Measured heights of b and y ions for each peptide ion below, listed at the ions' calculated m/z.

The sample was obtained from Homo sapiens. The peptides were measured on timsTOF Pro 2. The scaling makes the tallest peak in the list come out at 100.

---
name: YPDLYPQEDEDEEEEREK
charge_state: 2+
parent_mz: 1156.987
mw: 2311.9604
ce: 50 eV
MZ: [1661.677, 1307.523, 1121.479, 1006.452, 948.427, 690.342, 652.298]
int: [35, 75, 41, 59, 48, 73, 100]
annotation: ["y13", "y10", "b9", "b8", "y7", "y5", "b5"]

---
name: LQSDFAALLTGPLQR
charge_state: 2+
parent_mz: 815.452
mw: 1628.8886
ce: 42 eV
MZ: [1301.721, 1039.626, 968.589, 897.552, 846.436, 784.468, 733.352, 671.383, 570.336, 513.314, 444.209, 329.182]
int: [32, 63, 100, 26, 16, 25, 56, 61, 79, 38, 37, 39]
annotation: ["y12", "y10", "y9", "y8", "b8", "y7", "b7", "y6", "y5", "y4", "b4", "b3"]

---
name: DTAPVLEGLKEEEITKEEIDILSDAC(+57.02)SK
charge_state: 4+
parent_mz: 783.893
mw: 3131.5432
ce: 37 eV
MZ: [1625.827, 1374.697, 1325.162, 1282.652, 1268.620, 1250.593, 1204.099, 1153.610, 1121.551, 1120.563, 1008.467, 893.440, 804.893, 780.356, 762.893, 754.369, 667.272, 597.324, 580.240, 484.240, 394.175, 217.082]
int: [32, 44, 84, 27, 49, 43, 73, 41, 52, 56, 57, 55, 60, 41, 72, 52, 100, 42, 52, 79, 46, 43]
annotation: ["b15", "y24++", "y23++", "b12", "y22++", "y11", "y21++", "b11", "y10", "b20++", "y9", "y8", "y14++", "y7", "b14++", "y13++", "y6", "b6", "y5", "b5", "y3", "b2"]

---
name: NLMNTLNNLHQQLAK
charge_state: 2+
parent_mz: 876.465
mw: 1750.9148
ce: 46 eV
MZ: [1393.755, 1279.712, 1165.578, 1065.580, 915.435, 724.410, 687.349, 587.351, 574.265, 459.293, 359.175, 331.234]
int: [31, 80, 47, 53, 51, 48, 27, 99, 70, 100, 71, 85]
annotation: ["y12", "y11", "b10", "y9", "b8", "y6", "b6", "y5", "b5", "y4", "b3", "y3"]

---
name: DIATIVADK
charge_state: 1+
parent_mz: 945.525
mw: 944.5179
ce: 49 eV
MZ: [684.393, 646.377, 613.356, 545.329, 432.245, 401.203, 333.177, 300.155]
int: [34, 17, 64, 34, 45, 71, 59, 100]
annotation: ["b7", "y6", "b6", "y5", "y4", "b4", "y3", "b3"]

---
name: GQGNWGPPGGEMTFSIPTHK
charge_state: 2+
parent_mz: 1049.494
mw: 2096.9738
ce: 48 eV
MZ: [1555.757, 1401.683, 1247.609, 1037.443, 851.379, 682.388, 595.356, 543.231, 482.272, 385.219]
int: [23, 22, 19, 6, 50, 53, 26, 30, 100, 14]
annotation: ["y15", "y13", "y11", "b11", "b9", "y6", "y5", "b5", "y4", "y3"]